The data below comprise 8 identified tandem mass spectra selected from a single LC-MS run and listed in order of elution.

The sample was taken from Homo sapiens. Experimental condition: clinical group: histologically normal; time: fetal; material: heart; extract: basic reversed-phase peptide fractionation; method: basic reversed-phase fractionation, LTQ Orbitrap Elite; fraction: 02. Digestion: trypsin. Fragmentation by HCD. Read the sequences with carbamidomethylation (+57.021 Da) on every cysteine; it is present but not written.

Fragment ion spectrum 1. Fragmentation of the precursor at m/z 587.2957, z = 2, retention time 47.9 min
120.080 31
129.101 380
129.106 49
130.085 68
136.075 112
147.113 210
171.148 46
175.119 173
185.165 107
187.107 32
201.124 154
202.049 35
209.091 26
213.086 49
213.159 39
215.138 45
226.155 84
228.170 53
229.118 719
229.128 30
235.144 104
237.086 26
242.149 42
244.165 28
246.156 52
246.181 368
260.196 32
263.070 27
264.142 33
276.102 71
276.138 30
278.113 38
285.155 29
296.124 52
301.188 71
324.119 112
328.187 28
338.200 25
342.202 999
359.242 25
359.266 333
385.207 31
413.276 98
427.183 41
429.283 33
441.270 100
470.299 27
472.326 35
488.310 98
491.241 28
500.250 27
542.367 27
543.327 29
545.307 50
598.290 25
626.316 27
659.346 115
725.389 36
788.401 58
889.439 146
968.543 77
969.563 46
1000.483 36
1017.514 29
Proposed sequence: (carb)-LQTENGELAR
ID confidence: very high, 99%
Competing matches: none in contention
Measured neutral mass: 1172.577 Da
What each peak is: a1 129.101; y1 175.119; y2-NH3 229.128; y2 246.156; b2 285.155; y3 359.242; y9-H2O 2+ 500.250; y5 545.307; y6 659.346; y7 788.401; y8 889.439; y9-NH3 1000.483; y9 1017.514

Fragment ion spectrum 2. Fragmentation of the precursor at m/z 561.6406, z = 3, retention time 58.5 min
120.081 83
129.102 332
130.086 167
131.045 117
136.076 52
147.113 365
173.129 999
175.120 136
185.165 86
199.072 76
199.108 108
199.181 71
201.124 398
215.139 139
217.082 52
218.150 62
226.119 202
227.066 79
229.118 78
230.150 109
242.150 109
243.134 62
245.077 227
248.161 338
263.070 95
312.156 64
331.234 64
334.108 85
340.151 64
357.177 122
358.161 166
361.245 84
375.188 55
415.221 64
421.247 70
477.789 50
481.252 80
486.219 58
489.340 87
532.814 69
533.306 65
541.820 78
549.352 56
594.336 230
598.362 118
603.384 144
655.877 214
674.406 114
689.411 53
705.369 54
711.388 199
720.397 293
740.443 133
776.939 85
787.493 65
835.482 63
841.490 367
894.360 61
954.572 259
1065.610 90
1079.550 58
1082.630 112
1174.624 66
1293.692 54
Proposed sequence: (carb)-SLEDLQLTHNKITK
ID confidence: very high, 99%
Competing matches: none in contention
Measured neutral mass: 1681.900 Da
What each peak is: y1-H2O 129.102; y1-NH3 130.086; b1 131.045; y1 147.113; internal DL-CO 201.124; internal LT 215.139; internal ED-CO 217.082; b2-H2O 226.119; internal ED-H2O 227.066; internal DL 229.118; y2-H2O 230.150; internal LQ 242.150; internal LE 243.134; internal ED 245.077; y2 248.161; internal LED-H2O 340.151; internal DLQ 357.177; internal LED 358.161; y3 361.245; y7 2+ 421.247; y8 2+ 477.789; internal THNK 481.252; internal EDLQ 486.219; y4 489.340; y9-H2O 2+ 532.814; y9-NH3 2+ 533.306; y9 2+ 541.820; y10 2+ 598.362; y5 603.384; y11 2+ 655.877; y12-H2O 2+ 711.388; y12 2+ 720.397; y6 740.443; y13 2+ 776.939; y7 841.490; y8 954.572; y9-NH3 1065.610; y9 1082.630

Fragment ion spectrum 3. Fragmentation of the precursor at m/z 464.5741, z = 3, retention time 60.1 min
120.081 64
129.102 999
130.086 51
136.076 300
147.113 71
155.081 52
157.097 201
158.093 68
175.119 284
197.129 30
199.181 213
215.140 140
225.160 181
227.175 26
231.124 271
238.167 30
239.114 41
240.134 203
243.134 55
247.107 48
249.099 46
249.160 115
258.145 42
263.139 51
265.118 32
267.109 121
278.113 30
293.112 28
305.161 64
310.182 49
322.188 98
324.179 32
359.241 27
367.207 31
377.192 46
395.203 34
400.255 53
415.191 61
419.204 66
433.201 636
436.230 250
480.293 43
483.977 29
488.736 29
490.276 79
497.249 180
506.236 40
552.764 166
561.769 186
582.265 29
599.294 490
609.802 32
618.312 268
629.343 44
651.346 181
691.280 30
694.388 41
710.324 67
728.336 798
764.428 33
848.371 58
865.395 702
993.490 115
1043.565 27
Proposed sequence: (carb)-LLEKHEYNFR
ID confidence: very high, 99%
Competing matches: none in contention
Measured neutral mass: 1390.700 Da
What each peak is: imm. F 120.081; a1 129.102; imm. Y 136.076; b1 157.097; y1-NH3 158.093; y1 175.119; internal LE-CO 215.140; internal HE-CO 239.114; internal EK-H2O 240.134; internal LE 243.134; internal HE-H2O 249.099; internal EK 258.145; internal EY-CO 265.118; internal HE 267.109; internal YN 278.113; internal EY 293.112; y2-NH3 305.161; y2 322.188; b5-NH3 2+ 324.179; internal EKH-H2O 377.192; internal EKH 395.203; y3-NH3 419.204; y6 2+ 433.201; y3 436.230; y7-NH3 2+ 488.736; y7 2+ 497.249; y8-H2O 2+ 552.764; y8 2+ 561.769; y4-NH3 582.265; y4 599.294; y9-NH3 2+ 609.802; y9 2+ 618.312; y5-H2O 710.324; y5 728.336; y6-NH3 848.371; y6 865.395; y7 993.490

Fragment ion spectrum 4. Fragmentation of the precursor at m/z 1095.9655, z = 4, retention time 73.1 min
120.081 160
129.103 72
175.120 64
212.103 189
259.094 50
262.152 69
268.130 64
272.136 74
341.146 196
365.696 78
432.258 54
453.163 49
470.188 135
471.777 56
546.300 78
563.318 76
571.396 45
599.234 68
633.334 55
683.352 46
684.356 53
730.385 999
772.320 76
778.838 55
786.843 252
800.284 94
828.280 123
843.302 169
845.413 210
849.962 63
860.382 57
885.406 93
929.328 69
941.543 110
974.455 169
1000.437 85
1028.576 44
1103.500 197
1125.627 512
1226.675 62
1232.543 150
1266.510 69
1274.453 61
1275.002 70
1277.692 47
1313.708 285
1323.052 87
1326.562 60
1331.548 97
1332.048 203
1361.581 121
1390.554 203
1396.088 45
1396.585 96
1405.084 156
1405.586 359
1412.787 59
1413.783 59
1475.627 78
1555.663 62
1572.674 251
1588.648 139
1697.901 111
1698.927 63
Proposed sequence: (pyro)-QYDEDGHTSEEKEGDATKDSLDDLFPNEEEEDPSNGLSR
ID confidence: high, 90%
Competing matches: none in contention
Measured neutral mass: 4379.833 Da
What each peak is: imm. F 120.081; y1 175.120; internal PN 212.103; internal EE 259.094; y2 262.152; internal PNE 341.146; y7 2+ 365.696; y4 432.258; internal PNEE 470.188; y5 546.300; internal PNEEE 599.234; y6 633.334; y7 730.385; y14 2+ 786.843; a7 800.284; b7 828.280; y8 845.413; y15 2+ 860.382; b8 929.328; y9 974.455; y10 1103.500; y11 1232.543; b23-NH3 2+ 1266.510; b11 1274.453; b23 2+ 1275.002; b24-NH3 2+ 1323.052; b24 2+ 1331.548; b24 2+ 13C 1332.048; y12 1361.581; b25-H2O 2+ 1396.088; b25-NH3 2+ 1396.585; b25 2+ 1405.084; b25 2+ 13C 1405.586; y13 1475.627; y14-NH3 1555.663; y14 1572.674

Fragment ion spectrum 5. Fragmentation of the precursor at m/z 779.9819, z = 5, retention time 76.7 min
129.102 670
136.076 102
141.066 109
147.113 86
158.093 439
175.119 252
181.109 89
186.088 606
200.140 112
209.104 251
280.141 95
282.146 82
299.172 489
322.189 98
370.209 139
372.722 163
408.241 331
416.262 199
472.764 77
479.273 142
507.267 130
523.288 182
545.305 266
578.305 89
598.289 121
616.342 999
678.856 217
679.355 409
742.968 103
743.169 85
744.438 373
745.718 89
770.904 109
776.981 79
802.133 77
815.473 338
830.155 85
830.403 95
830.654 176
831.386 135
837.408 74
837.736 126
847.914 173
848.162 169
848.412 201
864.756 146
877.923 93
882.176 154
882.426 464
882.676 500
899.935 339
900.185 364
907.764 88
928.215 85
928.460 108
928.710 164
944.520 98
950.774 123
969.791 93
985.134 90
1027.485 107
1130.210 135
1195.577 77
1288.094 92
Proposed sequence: NALAHALQSARHDCDLLREQYEEETEAKAELQR isolated at M+1
ID confidence: high, 85%
Competing matches: none in contention
Measured neutral mass: 3894.873 Da (M+1 peak)
What each peak is: imm. Y 136.076; a2 158.093; y1 175.119; internal AH-CO 181.109; b2 186.088; internal AK 200.140; internal AH 209.104; internal AHA 280.141; b3-NH3 282.146; b3 299.172; internal LAH 322.189; b4 370.209; y6 2+ 372.722; y7 2+ 408.241; y3 416.262; y8 2+ 472.764; a5 479.273; b5 507.267; y9 2+ 523.288; y4 545.305; b6 578.305; y5 616.342; y6 744.438; y18 3+ 745.718; y7 815.473; y20 3+ 837.408; y20 3+ 13C 837.736; b22 3+ 864.756; b23 3+ 907.764; y8 944.520; b24 3+ 950.774; b26 3+ 1027.485; y28 3+ 1130.210; b22-NH3 2+ 1288.094

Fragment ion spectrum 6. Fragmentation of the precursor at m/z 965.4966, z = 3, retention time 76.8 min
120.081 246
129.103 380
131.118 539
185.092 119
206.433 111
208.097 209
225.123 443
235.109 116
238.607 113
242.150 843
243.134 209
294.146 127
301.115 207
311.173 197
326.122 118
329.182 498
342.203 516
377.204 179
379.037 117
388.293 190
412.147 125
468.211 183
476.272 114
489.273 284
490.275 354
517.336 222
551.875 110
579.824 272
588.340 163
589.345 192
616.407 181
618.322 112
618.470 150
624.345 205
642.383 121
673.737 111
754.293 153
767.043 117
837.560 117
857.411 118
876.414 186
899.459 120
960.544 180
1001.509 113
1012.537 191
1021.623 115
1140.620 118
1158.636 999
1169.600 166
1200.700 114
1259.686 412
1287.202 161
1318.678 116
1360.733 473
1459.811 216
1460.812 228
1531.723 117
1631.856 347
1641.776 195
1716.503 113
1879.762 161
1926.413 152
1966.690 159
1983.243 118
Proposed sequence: LQSLDTSFLEQGDVTTPTSEQVEKLK isolated at M+1
ID confidence: high, 90%
Competing matches: none in contention
Measured neutral mass: 2893.468 Da (M+1 peak)
What each peak is: imm. F 120.081; y1-H2O 129.103; b2-NH3 225.123; internal SF 235.109; b2 242.150; internal LE 243.134; internal QGD 301.115; b3-H2O 311.173; b3 329.182; y3 388.293; y4 517.336; y10 2+ 579.824; y5 616.407; y8 960.544; y10-H2O 1140.620; y10 1158.636; y11 1259.686; y12 1360.733; y13 1459.811; y13 13C 1460.812; y15 1631.856

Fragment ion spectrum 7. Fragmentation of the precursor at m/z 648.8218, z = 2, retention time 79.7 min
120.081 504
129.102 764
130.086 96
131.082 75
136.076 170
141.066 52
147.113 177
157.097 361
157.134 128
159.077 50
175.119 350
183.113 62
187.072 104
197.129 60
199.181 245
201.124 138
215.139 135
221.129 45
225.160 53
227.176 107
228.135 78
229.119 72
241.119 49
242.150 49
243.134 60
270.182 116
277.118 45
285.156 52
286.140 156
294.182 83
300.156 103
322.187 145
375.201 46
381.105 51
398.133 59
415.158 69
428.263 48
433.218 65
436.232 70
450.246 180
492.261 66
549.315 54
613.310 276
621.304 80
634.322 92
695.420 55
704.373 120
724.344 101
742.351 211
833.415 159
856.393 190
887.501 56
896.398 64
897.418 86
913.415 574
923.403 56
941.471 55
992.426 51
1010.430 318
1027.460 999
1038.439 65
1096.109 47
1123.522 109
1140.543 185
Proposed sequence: (carb)-LINGNEYQFR
ID confidence: very high, 99%
Competing matches: none in contention
Measured neutral mass: 1295.629 Da
What each peak is: imm. F 120.081; a1 129.102; imm. Y 136.076; b1 157.097; y1 175.119; internal IN 228.135; b2 270.182; internal ING 285.156; y2 322.187; internal NGNE 415.158; y3-NH3 433.218; y3 450.246; y4 613.310; y5-H2O 724.344; y5 742.351; y6 856.393; y7-NH3 896.398; y7 913.415; y8-NH3 1010.430; y8 1027.460; y9-NH3 1123.522; y9 1140.543

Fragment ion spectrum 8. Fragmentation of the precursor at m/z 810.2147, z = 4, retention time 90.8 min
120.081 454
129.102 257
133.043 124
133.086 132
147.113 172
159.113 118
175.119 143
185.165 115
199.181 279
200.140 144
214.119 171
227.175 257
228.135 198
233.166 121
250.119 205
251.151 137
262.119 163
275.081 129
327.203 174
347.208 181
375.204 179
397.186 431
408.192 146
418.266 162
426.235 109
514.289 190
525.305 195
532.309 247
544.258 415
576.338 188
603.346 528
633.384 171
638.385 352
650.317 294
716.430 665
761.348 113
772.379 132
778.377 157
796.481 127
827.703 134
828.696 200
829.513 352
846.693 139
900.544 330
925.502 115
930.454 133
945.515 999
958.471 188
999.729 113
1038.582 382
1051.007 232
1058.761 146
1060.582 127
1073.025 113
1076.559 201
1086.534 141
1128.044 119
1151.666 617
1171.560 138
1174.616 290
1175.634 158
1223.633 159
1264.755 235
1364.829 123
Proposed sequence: LLTADPKVEAILVNIFGGIVNCAIIANGITK
ID confidence: high, 90%
Competing matches: none in contention
Measured neutral mass: 3236.830 Da
What each peak is: imm. F 120.081; y1-H2O 129.102; imm. C(cam) 133.043; y1 147.113; a2 199.181; b2 227.175; internal GGI 228.135; internal FGG 262.119; internal LVN 327.203; internal NIF 375.204; y4 418.266; b5 514.289; internal PKVEA 525.305; y5 532.309; b11 2+ 576.338; y6 603.346; internal PKVEAI 638.385; y7 716.430; y8 829.513; y9 900.544; b10 1038.582; y10 1060.582; b11 1151.666; y11 1174.616; b12 1264.755